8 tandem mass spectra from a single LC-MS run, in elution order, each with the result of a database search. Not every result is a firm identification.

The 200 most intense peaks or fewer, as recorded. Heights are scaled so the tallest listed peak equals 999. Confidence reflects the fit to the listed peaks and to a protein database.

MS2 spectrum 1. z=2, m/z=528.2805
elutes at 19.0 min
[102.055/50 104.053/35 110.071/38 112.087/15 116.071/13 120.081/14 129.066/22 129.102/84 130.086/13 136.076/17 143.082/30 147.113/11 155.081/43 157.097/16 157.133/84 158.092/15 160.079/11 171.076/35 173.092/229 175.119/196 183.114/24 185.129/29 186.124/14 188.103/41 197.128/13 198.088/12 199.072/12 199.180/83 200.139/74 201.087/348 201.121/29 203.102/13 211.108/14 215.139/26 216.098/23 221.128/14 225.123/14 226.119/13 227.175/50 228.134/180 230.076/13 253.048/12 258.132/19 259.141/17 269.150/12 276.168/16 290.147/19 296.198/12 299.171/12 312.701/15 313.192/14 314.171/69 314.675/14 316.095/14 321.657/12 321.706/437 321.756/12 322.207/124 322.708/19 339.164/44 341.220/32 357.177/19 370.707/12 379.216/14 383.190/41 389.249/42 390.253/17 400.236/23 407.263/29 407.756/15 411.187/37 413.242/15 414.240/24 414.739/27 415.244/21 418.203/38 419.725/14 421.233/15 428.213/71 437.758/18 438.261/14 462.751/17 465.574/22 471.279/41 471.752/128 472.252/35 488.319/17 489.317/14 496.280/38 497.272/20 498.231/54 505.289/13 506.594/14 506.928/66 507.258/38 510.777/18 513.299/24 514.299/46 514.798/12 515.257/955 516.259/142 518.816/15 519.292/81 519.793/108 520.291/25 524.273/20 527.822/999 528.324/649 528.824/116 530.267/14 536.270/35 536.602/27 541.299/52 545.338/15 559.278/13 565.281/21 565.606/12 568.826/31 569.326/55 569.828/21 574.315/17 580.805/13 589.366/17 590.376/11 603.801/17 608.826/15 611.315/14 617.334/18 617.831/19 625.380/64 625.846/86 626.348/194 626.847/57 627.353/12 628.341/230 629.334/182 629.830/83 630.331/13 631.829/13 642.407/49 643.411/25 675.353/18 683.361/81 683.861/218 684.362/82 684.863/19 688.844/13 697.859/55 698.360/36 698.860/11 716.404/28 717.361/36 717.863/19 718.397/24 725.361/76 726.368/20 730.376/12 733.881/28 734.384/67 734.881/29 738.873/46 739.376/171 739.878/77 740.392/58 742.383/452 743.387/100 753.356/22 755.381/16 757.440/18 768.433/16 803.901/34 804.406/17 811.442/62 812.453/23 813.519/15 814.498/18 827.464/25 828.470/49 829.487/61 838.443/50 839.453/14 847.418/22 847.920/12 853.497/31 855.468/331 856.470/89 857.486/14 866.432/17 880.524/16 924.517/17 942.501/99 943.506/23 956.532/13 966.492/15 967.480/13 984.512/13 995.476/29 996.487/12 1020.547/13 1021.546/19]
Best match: AELNLPQDR (high, 99%)
Mods: none
Monoisotopic mass: 1054.5407 Da
Matched intensity: 36%
Backbone bonds with an ion: 8 of 8
Peak labels: 102.055 is immonium E; 112.087 is immonium R-NH3; 158.092 is y1-NH3; 173.092 is a2; 175.119 is y1; 200.139 is int LN-CO; 201.087 is b2; 226.119 is int PQ; 228.134 is int LN; 258.132 is y4 2+; 290.147 is y2; 314.171 is b3; 339.164 is int ELN-H2O; 341.220 is int LNL; 357.177 is int ELN; 411.187 is b4-NH3; 418.203 is y3; 419.725 is y7-NH3 2+; 428.213 is b4; 498.231 is y4-NH3; 513.299 is a5; 515.257 is y4; 516.259 is y4 isotope; 524.273 is b5-NH3; 541.299 is b5; 611.315 is y5-NH3; 628.341 is y5; 725.361 is y6-NH3; 726.368 is y6-NH3 isotope; 742.383 is y6; 743.387 is y6 isotope; 838.443 is y7-NH3; 839.453 is y7-NH3 isotope; 855.468 is y7; 856.470 is y7 isotope; 966.492 is y8-H2O; 967.480 is y8-NH3; 984.512 is y8

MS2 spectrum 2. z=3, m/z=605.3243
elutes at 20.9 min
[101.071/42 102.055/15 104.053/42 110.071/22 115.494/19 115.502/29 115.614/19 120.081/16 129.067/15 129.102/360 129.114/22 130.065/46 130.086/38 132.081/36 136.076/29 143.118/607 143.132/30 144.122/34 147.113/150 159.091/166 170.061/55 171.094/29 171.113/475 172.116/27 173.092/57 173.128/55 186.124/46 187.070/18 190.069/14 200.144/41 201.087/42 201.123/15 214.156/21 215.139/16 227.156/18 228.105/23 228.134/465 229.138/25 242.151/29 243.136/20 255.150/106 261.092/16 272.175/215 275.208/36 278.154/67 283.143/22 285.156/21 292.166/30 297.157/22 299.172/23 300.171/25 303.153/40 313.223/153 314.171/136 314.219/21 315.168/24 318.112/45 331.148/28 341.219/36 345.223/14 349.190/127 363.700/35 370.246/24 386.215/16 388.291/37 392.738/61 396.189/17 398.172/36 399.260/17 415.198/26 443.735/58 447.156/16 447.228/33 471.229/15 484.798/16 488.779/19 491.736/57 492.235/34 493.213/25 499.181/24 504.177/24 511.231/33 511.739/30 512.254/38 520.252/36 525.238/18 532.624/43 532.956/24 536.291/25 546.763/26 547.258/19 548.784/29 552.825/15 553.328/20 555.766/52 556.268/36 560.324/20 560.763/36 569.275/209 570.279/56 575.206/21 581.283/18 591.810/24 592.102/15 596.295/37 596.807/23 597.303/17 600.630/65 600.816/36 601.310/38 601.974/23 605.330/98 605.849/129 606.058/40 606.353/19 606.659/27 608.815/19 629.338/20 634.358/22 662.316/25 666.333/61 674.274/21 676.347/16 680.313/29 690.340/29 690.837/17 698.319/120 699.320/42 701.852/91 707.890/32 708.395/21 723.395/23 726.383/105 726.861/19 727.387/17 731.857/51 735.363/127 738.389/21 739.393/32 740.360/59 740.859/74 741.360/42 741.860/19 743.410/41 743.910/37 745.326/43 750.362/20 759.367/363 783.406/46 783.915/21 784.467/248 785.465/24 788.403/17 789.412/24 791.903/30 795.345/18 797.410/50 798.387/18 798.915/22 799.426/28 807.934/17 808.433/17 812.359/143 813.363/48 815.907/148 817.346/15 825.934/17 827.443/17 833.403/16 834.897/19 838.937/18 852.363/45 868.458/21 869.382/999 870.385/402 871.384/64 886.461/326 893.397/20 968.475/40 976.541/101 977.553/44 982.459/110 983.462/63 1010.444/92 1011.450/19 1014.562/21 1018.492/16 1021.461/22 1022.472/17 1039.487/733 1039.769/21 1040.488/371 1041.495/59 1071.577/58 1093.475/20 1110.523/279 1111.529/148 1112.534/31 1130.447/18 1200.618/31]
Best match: AEQAFYKPGEAVTFKK (fairly high, 90%)
Mods: none
Monoisotopic mass: 1812.9410 Da
Matched intensity: 9%
Backbone bonds with an ion: 8 of 15
Peak labels: 101.071 is immonium Q; 102.055 is immonium E; 120.081 is immonium F; 129.102 is y1-H2O; 130.086 is y1-NH3; 136.076 is immonium Y; 147.113 is y1; 173.092 is a2; 201.087 is b2; 275.208 is y2; 488.779 is y9 2+; 552.825 is y10 2+; 553.328 is y10 2+ isotope; 634.358 is y11 2+; 707.890 is y12 2+; 708.395 is y12 2+ isotope; 743.410 is y13 2+; 743.910 is y13 2+ isotope; 976.541 is y9; 977.553 is y9 isotope
Looks chimeric with: VAGLGNEGYAMK, charge 2, m/z 605.30; its peaks: 171.113 is b2; 228.134 is b3; 278.154 is y2; 341.219 is b4; 349.190 is y3; 512.254 is y4; 569.275 is y5; 698.319 is y6; 812.359 is y7; 869.382 is y8; 1039.487 is y10; 1110.523 is y11

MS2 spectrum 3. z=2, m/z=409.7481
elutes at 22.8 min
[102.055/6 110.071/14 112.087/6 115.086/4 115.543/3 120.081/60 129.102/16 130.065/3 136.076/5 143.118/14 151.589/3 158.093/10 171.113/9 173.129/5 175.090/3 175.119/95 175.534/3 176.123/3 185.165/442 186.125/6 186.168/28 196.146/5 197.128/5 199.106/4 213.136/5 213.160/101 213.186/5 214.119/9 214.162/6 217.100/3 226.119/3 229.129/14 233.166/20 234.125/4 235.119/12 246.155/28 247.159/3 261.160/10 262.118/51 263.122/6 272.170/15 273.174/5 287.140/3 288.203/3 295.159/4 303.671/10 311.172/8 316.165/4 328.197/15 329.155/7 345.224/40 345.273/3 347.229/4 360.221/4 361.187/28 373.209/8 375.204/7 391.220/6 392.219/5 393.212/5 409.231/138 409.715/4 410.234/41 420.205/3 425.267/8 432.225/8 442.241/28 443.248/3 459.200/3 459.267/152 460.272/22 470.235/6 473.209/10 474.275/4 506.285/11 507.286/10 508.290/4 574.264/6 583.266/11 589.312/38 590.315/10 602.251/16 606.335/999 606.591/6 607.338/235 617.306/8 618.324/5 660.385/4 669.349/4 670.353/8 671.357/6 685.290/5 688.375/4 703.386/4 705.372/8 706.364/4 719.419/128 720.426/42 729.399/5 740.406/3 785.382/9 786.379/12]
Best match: VIFNVAR (high, 99%)
Mods: none
Monoisotopic mass: 817.4810 Da
Matched intensity: 83%
Backbone bonds with an ion: 6 of 6
Peak labels: 112.087 is immonium R-NH3; 120.081 is immonium F; 143.118 is int VA-CO; 158.093 is y1-NH3; 171.113 is int VA; 175.119 is y1; 176.123 is y1 isotope; 185.165 is a2; 186.125 is int NV-CO; 186.168 is a2 isotope; 213.160 is b2; 214.119 is int NV; 214.162 is b2 isotope; 229.129 is y2-NH3; 233.166 is int IF-CO; 234.125 is int FN-CO; 246.155 is y2; 247.159 is y2 isotope; 261.160 is int IF; 262.118 is int FN; 263.122 is int FN isotope; 295.159 is y5-NH3 2+; 303.671 is y5 2+; 328.197 is y3-NH3; 345.224 is y3; 361.187 is int FNV; 375.204 is int IFN; 432.225 is int FNVA; 442.241 is y4-NH3; 443.248 is y4-NH3 isotope; 459.267 is y4; 460.272 is y4 isotope; 474.275 is b4; 589.312 is y5-NH3; 590.315 is y5-NH3 isotope; 606.335 is y5; 607.338 is y5 isotope; 719.419 is y6; 720.426 is y6 isotope

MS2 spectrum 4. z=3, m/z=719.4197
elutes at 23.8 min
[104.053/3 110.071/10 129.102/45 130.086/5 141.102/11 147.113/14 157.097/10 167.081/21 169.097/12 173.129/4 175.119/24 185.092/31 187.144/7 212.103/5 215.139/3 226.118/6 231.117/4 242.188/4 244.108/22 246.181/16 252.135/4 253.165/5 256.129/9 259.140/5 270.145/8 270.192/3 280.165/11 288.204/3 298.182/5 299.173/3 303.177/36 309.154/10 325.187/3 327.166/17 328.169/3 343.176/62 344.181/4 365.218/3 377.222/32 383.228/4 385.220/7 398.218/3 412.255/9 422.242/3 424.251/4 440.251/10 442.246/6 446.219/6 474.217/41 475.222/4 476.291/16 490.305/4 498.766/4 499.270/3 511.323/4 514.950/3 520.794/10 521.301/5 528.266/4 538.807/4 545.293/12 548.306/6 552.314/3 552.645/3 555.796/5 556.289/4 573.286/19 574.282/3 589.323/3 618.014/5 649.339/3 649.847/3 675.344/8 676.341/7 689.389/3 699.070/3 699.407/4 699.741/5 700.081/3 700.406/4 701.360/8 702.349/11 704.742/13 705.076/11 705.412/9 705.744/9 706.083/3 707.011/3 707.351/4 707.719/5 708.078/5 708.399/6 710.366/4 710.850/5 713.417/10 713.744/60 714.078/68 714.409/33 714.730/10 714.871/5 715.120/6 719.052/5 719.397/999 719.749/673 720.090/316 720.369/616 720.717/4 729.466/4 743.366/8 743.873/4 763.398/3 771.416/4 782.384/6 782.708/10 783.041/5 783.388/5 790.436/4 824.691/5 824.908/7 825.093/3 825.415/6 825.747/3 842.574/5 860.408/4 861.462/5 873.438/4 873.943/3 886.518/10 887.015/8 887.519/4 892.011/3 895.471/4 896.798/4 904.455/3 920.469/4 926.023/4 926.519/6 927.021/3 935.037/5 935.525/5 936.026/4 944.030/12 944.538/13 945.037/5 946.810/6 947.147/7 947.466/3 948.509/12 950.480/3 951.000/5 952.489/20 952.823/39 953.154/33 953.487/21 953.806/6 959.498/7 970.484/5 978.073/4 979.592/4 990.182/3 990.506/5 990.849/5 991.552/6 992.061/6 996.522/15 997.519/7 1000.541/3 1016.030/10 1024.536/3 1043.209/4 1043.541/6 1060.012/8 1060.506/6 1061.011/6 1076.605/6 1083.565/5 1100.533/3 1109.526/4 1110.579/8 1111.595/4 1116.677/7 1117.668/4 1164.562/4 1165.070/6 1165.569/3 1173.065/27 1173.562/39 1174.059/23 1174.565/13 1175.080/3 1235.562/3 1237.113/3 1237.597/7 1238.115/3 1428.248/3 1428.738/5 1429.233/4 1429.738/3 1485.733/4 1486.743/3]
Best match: LRDVGLRTEHHLNLLTIR (fairly high, 90%)
Mods: none
Monoisotopic mass: 2155.2338 Da
Matched intensity: 8%
Backbone bonds with an ion: 8 of 17
Peak labels: 110.071 is immonium H; 175.119 is y1; 253.165 is b2-NH3; 270.192 is b2; 288.204 is y2; 385.220 is b3; 490.305 is y8 2+; 520.794 is b9 2+; 589.323 is b10 2+; 649.339 is b11-NH3 2+; 713.417 is precursor-H2O 3+; 713.744 is precursor-NH3 3+; 714.078 is precursor-NH3 3+ isotope; 714.409 is precursor-NH3 3+ 2nd isotope; 729.466 is y6; 771.416 is b13 2+; 886.518 is y15 2+; 887.015 is y15 2+ isotope; 887.519 is y15 2+ 2nd isotope; 926.023 is b16-H2O 2+; 926.519 is b16-NH3 2+; 927.021 is b16-NH3 2+ isotope; 935.037 is b16 2+; 935.525 is y16-NH3 2+; 936.026 is y16-NH3 2+ isotope; 944.030 is y16 2+; 944.538 is y16 2+ isotope; 945.037 is y16 2+ 2nd isotope; 979.592 is y8; 991.552 is b17 2+; 992.061 is b17 2+ isotope; 1116.677 is y9
Looks chimeric with: KLQEDIDQIKSATEVASKR, charge 3, m/z 720.39; its peaks: 242.188 is b2; 689.389 is y6; 948.509 is y9; 970.484 is b8; 1076.605 is y10; 1083.565 is b9

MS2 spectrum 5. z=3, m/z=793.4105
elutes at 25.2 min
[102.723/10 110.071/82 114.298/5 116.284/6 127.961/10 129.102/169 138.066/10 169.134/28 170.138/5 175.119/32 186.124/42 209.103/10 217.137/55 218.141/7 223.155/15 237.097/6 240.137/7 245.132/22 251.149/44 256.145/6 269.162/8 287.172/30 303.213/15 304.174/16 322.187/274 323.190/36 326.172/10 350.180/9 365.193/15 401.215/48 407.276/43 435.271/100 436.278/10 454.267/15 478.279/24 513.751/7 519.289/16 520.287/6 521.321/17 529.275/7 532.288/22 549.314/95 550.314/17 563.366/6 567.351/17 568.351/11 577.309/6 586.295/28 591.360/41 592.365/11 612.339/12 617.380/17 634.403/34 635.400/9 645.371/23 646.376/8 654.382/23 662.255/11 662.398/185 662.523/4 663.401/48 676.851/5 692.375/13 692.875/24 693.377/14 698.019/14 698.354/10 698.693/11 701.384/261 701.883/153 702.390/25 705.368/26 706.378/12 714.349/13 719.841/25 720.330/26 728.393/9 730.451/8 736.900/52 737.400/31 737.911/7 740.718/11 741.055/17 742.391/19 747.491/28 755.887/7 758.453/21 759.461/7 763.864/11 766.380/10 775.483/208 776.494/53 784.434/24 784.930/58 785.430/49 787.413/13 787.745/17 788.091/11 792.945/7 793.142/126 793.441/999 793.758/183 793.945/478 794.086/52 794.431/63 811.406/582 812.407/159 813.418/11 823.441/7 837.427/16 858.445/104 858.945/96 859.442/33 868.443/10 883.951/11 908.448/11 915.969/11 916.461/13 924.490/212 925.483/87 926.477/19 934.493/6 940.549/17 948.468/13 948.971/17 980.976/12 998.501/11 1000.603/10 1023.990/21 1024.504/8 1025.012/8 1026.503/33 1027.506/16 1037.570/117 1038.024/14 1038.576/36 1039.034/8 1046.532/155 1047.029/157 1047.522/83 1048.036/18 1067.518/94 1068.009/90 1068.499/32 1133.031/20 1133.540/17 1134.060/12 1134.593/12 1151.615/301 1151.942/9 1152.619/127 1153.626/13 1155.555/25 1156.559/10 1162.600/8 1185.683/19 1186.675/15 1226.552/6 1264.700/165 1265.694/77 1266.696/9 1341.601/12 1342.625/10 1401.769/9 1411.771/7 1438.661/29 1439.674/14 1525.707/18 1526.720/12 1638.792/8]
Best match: TGKPVEKLSPWETGYWSEKR (fairly high, 90%)
Mods: none
Monoisotopic mass: 2377.2066 Da
Matched intensity: 11%
Backbone bonds with an ion: 15 of 19
Peak labels: 175.119 is y1; 269.162 is b3-H2O; 287.172 is b3; 303.213 is y2; 513.751 is y8 2+; 519.289 is y4; 612.339 is b6; 698.019 is y17 3+; 698.354 is y17 3+ isotope; 698.693 is y17 3+ 2nd isotope; 705.368 is y5; 719.841 is y11 2+; 740.718 is y18 3+; 741.055 is y18 3+ isotope; 755.887 is b14 2+; 787.413 is precursor-H2O 3+; 787.745 is precursor-H2O 3+ isotope; 837.427 is b15 2+; 868.443 is y6; 883.951 is y14 2+; 940.549 is b9; 948.468 is y15 2+; 948.971 is y15 2+ isotope; 1026.503 is y8; 1027.506 is y8 isotope; 1038.024 is y17-NH3 2+; 1046.532 is y17 2+; 1047.029 is y17 2+ isotope; 1047.522 is y17 2+ 2nd isotope; 1155.555 is y9; 1156.559 is y9 isotope; 1341.601 is y10; 1438.661 is y11; 1439.674 is y11 isotope; 1525.707 is y12; 1526.720 is y12 isotope; 1638.792 is y13
Looks chimeric with: IAHLNLLPQGQPER, charge 2, m/z 793.45; its peaks: 322.187 is b3; 401.215 is y3; 435.271 is b4; 529.275 is y4; 549.314 is b5; 586.295 is y5; 662.398 is b6; 714.349 is y6; 775.483 is b7; 811.406 is y7; 924.490 is y8; 1037.570 is y9; 1151.615 is y10; 1264.700 is y11; 1401.769 is y12; 1411.771 is b13

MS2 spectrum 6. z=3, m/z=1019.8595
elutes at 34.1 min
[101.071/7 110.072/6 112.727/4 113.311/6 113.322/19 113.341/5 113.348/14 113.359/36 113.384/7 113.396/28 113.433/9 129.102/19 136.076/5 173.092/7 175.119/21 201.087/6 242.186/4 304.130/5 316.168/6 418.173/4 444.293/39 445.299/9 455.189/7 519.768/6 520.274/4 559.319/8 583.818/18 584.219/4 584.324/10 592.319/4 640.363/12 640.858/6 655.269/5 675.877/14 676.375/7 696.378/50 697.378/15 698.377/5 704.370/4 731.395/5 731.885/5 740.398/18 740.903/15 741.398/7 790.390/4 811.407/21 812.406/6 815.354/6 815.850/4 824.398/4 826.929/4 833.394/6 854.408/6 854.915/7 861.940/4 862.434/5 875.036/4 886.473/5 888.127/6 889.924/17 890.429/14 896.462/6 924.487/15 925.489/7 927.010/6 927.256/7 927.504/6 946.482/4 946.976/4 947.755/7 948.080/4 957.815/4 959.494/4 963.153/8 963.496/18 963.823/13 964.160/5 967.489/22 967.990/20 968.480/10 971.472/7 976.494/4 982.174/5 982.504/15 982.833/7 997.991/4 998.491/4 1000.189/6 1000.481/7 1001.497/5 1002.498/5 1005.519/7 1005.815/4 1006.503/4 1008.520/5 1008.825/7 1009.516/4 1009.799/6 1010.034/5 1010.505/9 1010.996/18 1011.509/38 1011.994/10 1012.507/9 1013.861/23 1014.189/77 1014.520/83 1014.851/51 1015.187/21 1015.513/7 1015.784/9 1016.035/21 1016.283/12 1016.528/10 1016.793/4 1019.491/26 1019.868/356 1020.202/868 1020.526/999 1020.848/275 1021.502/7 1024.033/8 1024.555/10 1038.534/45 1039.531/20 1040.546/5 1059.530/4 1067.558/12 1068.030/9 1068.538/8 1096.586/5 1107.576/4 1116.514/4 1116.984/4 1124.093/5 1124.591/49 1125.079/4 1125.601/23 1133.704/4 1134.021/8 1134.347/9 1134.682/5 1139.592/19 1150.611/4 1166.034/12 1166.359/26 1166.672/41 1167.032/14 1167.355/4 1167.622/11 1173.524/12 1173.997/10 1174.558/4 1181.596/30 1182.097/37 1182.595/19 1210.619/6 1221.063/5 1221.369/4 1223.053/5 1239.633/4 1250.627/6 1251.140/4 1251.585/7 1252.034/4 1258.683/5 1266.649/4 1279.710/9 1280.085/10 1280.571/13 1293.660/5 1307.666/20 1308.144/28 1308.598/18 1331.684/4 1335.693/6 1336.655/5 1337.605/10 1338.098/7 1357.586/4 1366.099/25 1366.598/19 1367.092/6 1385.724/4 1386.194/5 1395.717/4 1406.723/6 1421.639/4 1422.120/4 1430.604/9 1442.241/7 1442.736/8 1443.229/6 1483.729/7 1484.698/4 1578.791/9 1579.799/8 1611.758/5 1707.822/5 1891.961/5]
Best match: LGPEEITRDIPNAGDEALKNLDHDGVIR (high, 99%)
Mods: none
Monoisotopic mass: 3056.5527 Da
Matched intensity: 24%
Backbone bonds with an ion: 18 of 27
Peak labels: 110.072 is immonium H; 173.092 is int EA-CO; 175.119 is y1; 201.087 is int EA; 242.186 is int LK; 444.293 is y4; 445.299 is y4 isotope; 455.189 is int PNAGD; 519.768 is y9 2+; 520.274 is y9 2+ isotope; 559.319 is y5; 583.818 is y10 2+; 584.324 is y10 2+ isotope; 640.363 is y11 2+; 675.877 is y12 2+; 676.375 is y12 2+ isotope; 696.378 is y6; 697.378 is y6 isotope; 698.377 is y6 2nd isotope; 731.395 is y13-H2O 2+; 731.885 is y13-NH3 2+; 740.398 is y13 2+; 740.903 is y13 2+ isotope; 741.398 is y13 2+ 2nd isotope; 811.407 is y7; 812.406 is y7 isotope; 854.408 is b16 2+; 854.915 is b16 2+ isotope; 861.940 is y16 2+; 862.434 is y16 2+ isotope; 889.924 is b17 2+; 890.429 is b17 2+ isotope; 924.487 is y8; 925.489 is y8 isotope; 946.482 is b18 2+; 946.976 is b18 2+ isotope; 963.153 is y26 3+; 963.496 is y26 3+ isotope; 963.823 is y26 3+ 2nd isotope; 964.160 is y26 3+ 3rd isotope; 967.489 is y18 2+; 967.990 is y18 2+ isotope; 1010.505 is b19 2+; 1011.509 is b9; 1012.507 is b9 isotope; 1013.861 is precursor-H2O 3+; 1014.189 is precursor-NH3 3+; 1014.520 is precursor-NH3 3+ isotope; 1014.851 is precursor-NH3 3+ 2nd isotope; 1015.187 is precursor-NH3 3+ 3rd isotope; 1021.502 is y9-NH3; 1024.033 is y19 2+; 1038.534 is y9; 1039.531 is y9 isotope; 1067.558 is b20 2+; 1107.576 is b10-NH3; 1124.093 is b21 2+; 1124.591 is b10; 1125.601 is b10 isotope; 1181.596 is b22 2+; 1182.097 is b22 2+ isotope; 1182.595 is b22 2+ 2nd isotope; 1266.649 is y23 2+; 1279.710 is y11; 1335.693 is b12; 1395.717 is y25 2+; 1406.723 is b13; 1442.241 is b27 2+; 1442.736 is b27 2+ isotope; 1443.229 is b27 2+ 2nd isotope; 1578.791 is b15; 1579.799 is b15 isotope; 1707.822 is b16; 1891.961 is b18

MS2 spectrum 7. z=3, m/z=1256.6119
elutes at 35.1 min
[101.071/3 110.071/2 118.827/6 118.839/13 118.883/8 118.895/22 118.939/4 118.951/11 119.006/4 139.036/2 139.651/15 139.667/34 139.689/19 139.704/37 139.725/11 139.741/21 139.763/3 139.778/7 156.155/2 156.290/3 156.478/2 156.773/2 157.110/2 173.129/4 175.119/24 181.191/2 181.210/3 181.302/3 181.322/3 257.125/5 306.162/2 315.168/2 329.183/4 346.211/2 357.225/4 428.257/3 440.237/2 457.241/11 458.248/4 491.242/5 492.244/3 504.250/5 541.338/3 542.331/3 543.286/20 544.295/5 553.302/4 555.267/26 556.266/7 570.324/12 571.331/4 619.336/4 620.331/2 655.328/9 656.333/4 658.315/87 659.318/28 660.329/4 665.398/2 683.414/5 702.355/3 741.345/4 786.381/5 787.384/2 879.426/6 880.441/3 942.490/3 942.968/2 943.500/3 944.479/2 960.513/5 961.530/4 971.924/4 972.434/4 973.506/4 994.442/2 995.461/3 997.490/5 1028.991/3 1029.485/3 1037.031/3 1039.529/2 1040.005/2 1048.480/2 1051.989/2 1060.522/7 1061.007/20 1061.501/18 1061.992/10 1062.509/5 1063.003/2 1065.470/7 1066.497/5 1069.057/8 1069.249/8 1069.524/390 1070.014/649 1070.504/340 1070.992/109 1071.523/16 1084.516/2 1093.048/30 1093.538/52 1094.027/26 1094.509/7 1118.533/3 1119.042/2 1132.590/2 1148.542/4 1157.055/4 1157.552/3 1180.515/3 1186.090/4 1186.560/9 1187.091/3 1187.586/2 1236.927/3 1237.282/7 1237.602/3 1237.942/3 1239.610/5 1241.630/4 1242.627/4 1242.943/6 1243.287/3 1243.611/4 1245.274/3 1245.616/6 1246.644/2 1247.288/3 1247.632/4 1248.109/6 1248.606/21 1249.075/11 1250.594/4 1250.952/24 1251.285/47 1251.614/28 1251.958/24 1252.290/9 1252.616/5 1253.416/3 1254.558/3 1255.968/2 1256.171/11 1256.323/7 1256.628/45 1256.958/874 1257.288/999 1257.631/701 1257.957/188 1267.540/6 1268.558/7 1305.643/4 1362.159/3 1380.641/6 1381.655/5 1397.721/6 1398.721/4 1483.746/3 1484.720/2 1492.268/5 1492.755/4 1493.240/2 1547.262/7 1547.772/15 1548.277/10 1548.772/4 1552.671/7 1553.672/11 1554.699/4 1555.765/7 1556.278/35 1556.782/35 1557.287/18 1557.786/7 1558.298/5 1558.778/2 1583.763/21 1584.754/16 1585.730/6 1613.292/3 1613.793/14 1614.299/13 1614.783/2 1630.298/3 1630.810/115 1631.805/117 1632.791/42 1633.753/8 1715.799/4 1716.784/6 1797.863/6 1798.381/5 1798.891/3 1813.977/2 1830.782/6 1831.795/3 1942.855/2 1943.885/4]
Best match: SLRADDQPYLGIVSDPRWDGEGVMIGGVEAGSGAHR (low, 60%)
Peak labels: 101.071 is immonium Q; 110.071 is immonium H; 157.110 is y1-H2O; 173.129 is a2; 175.119 is y1; 357.225 is b3; 428.257 is b4; 440.237 is y4; 543.286 is b5; 555.267 is int DPRW; 556.266 is int DPRW isotope; 655.328 is y7; 656.333 is y7 isotope; 658.315 is b6; 659.318 is b6 isotope; 786.381 is b7; 787.384 is b7 isotope; 942.490 is b17 2+; 997.490 is y11; 1060.522 is y21-H2O 2+; 1061.007 is y21-NH3 2+; 1061.501 is y21-NH3 2+ isotope; 1069.524 is y21 2+; 1084.516 is b19-NH3 2+; 1093.048 is b19 2+; 1093.538 is y12-NH3; 1118.533 is y22-NH3 2+; 1119.042 is y22-NH3 2+ isotope; 1186.090 is b21 2+; 1250.594 is precursor-H2O 3+; 1250.952 is precursor-NH3 3+; 1251.285 is precursor-NH3 3+ isotope; 1251.614 is precursor-NH3 3+ 2nd isotope; 1251.958 is precursor-NH3 3+ 3rd isotope; 1397.721 is y15; 1398.721 is y15 isotope; 1483.746 is b28-H2O 2+; 1547.262 is y30-NH3 2+; 1547.772 is y30-NH3 2+ isotope; 1548.277 is y30-NH3 2+ 2nd isotope; 1548.772 is y30-NH3 2+ 3rd isotope; 1555.765 is y30 2+; 1583.763 is y17; 1584.754 is y17 isotope; 1613.292 is y31 2+; 1613.793 is b15-NH3; 1630.810 is b15; 1631.805 is b15 isotope
Looks chimeric with: SLQQILNYGDISDADMEKGQMR, charge 2, m/z 1256.59; its peaks: 306.162 is y2; 329.183 is b3; 457.241 is b4; 491.242 is y4; 570.324 is b5; 619.336 is y5; 683.414 is b6; 960.513 is b8; 994.442 is y8; 1180.515 is y10; 1267.540 is y11; 1552.671 is y14; 1942.855 is y17

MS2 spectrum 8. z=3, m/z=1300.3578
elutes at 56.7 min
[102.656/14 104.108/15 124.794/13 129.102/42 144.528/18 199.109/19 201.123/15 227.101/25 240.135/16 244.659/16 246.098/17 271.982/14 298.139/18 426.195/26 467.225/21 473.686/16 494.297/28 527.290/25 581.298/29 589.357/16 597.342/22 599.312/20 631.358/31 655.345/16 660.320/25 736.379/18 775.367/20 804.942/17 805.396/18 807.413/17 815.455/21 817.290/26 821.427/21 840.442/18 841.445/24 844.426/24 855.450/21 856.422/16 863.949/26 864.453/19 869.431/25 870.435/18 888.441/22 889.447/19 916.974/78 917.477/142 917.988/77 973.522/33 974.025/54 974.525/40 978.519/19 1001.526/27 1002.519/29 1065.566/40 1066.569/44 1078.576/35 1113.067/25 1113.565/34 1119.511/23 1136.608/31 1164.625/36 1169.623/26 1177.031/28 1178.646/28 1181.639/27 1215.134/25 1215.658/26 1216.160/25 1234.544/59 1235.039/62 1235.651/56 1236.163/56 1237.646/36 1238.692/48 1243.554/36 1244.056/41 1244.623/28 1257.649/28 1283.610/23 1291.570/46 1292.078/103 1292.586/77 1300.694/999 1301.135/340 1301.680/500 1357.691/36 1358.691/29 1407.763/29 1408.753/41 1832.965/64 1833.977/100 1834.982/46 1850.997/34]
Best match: DSKTLDDLIENIIANAGGILPEAQGLTASYALHAYLK (fairly high, 90%)
Mods: none
Monoisotopic mass: 3898.0364 Da
Matched intensity: 26%
Backbone bonds with an ion: 15 of 36
Peak labels: 129.102 is y1-H2O; 298.139 is int PEA; 426.195 is int PEAQ; 494.297 is y4; 527.290 is b5-H2O; 631.358 is y5; 660.320 is b6; 855.450 is b16-NH3 2+; 863.949 is b16 2+; 864.453 is b16 2+ isotope; 888.441 is b8; 889.447 is b8 isotope; 916.974 is y17 2+; 917.477 is y17 2+ isotope; 973.522 is y18 2+; 974.025 is y18 2+ isotope; 974.525 is y18 2+ 2nd isotope; 1001.526 is b9; 1065.566 is y9; 1066.569 is y9 isotope; 1078.576 is y21-NH3 2+; 1136.608 is y10; 1215.134 is y24 2+; 1237.646 is y11; 1244.623 is b11; 1357.691 is b12; 1358.691 is b12 isotope; 1407.763 is y13; 1408.753 is b28-H2O 2+; 1832.965 is y17; 1833.977 is y17 isotope; 1834.982 is y17 2nd isotope

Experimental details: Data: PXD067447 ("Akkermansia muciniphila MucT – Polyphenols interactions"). Sample from Akkermansia muciniphila ATCC BAA-835. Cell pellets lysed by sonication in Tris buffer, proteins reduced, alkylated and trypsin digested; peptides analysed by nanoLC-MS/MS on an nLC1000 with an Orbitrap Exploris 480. Conditions of this sample: strain: MucT (ATCC BAA-835); material: cells; medium: basal medium; treatment: vehicle control; time: 21 h. Proteins were cut into peptides with trypsin. How were the spectra acquired? On Orbitrap Exploris 480, using HCD.